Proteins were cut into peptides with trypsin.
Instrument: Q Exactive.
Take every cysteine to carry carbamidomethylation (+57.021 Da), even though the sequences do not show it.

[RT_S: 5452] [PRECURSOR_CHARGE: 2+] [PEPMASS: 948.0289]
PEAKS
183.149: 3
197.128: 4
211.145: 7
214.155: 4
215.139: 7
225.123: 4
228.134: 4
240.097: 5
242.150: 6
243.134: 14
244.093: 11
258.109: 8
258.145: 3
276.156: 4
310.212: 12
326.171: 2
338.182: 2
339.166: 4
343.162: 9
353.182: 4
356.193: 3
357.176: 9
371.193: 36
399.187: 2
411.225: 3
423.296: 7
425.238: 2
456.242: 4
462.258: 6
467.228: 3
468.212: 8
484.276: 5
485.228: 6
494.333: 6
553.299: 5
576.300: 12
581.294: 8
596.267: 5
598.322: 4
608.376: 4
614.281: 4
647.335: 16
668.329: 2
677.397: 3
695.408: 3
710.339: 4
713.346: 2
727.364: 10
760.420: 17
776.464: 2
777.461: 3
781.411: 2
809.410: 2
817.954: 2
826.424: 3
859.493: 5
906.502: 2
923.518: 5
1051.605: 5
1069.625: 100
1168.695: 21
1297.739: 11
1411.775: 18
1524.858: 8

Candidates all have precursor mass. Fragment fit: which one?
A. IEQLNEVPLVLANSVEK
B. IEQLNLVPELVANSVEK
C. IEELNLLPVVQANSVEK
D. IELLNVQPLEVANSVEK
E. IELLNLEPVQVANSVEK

A - IEQLNEVPLVLANSVEK.

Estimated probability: 0.99
Fragment annotation: 183.149 = internal PL-CO; 197.128 = internal VP; 211.145 = internal PL; 214.155 = internal QL-CO; 215.139 = a2; 225.123 = b2-H2O; 228.134 = internal LN; 240.097 = internal EQ-H2O; 242.150 = internal QL; 243.134 = b2; 244.093 = internal NE; 258.109 = internal EQ; 258.145 = y2-H2O; 276.156 = y2; 310.212 = internal VPL; 326.171 = internal EVP; 339.166 = internal LNE-H2O; 343.162 = internal NEV; 353.182 = b3-H2O; 356.193 = internal QLN; 357.176 = internal LNE; 371.193 = b3; 423.296 = internal PLVL; 462.258 = y4; 484.276 = b4; 494.333 = internal PLVLA; 576.300 = y5; 581.294 = b5-NH3; 598.322 = b5; 608.376 = internal PLVLAN; 647.335 = y6; 710.339 = b6-NH3; 727.364 = b6; 760.420 = y7; 809.410 = b7-NH3; 817.954 = y15-H2O++; 826.424 = b7; 859.493 = y8; 1051.605 = y10-H2O; 1069.625 = y10; 1168.695 = y11; 1297.739 = y12; 1411.775 = y13; 1524.858 = y14